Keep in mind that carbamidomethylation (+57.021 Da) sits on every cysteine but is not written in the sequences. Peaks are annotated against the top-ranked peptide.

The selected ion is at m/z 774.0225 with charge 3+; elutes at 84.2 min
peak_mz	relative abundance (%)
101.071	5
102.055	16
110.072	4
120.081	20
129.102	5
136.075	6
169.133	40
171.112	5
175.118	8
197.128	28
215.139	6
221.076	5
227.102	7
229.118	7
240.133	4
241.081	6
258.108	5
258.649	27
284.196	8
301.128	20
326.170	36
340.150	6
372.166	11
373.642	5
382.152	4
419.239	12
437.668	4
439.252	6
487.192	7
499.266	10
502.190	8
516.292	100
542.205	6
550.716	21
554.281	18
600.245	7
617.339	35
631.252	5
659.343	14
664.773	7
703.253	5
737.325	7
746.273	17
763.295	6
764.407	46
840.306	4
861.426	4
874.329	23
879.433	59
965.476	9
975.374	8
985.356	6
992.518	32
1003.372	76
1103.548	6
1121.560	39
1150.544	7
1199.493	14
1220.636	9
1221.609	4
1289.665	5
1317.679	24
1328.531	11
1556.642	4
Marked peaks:
175.12 → y1 +R
419.24 → y3 +PF
516.29 → y4 +P
258.65 → y4++
617.34 → y5 +T
764.41 → y6 +F
879.43 → y7 +D
992.52 → y8 +L
1121.56 → y9 +E
1220.64 → y10 +V
1317.68 → y11 +P
659.34 → y11++
301.13 → b2 +YH
372.17 → b3 +A
487.19 → b4 +N[Deamidated]
746.27 → b7 +GSD
373.64 → b7++
874.33 → b8 +Q
437.67 → b8++
1003.37 → b9 +E
502.19 → b9++
550.72 → b10++ +P
1199.49 → b11 +V
600.25 → b11++
1328.53 → b12 +E
664.77 → b12++
1556.64 → b14 +LD
499.27 → y4-NH3
861.43 → y7-H2O
1103.55 → y9-H2O
985.36 → b9-H2O
542.21 → b10-NH3++
975.37 → a9
169.13 → internal PV-CO
197.13 → internal PV
227.10 → internal EP
229.12 → internal VE
258.11 → internal QE
326.17 → internal EPV
439.25 → internal PVEL
554.28 → internal PVELD
101.07 → imm(Q)
102.06 → imm(E)
110.07 → imm(H)
120.08 → imm(F)
136.08 → imm(Y)
Peptide call: YHAN[Deamidated]GSDQEPVELDFTPPFR 0.98
Mods: deamidation on N4
Chemical formula: C104H146N26O35
Mass error: +0.6 ppm
Cleavages seen: 15 of 19
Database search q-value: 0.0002
From protein: Lysine--tRNA ligase (AXG93_1862s1350, A0A176W7Y4)
Protein positions: 413-432
Species: Marchantia polymorpha
Measured neutral mass: 2319.046 Da
Order taken from the database: Y1-H2, G5-D7, P18-F19

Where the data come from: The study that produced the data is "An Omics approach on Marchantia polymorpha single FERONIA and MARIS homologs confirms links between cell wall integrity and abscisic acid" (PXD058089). The specimen is from Marchantia polymorpha. Recorded for this sample: run type: fraction series; material: thallus with rhizoids; pooled conditions: Tak-1, Tak-2, Mpfer-1, Mpmri-1; extract: strong cation exchange fractionation; fraction: SCX fraction 7. Enzymatic digestion was performed using trypsin. Spectra were acquired by HCD fragmentation; the instrument was Q Exactive Plus.